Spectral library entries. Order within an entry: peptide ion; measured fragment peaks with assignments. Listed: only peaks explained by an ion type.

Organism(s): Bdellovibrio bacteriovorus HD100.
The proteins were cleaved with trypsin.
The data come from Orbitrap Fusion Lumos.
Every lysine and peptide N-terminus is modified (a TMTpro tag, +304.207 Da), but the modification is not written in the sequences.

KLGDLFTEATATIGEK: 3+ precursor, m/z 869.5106
305.214|22 intact tag;
451.320|100 y1;
511.828|48 b4^2;
568.373|15 b5^2;
637.382|50 y3;
641.905|18 b6^2;
692.428|15 b7^2;
750.467|25 y4;
756.951|37 b8^2;
792.467|44 b9^2;
833.986|24 b10-18^2;
851.520|18 y5;
920.028|13 b12-18^2;
922.554|14 y6;
1223.687|26 y9
Certainty: 99%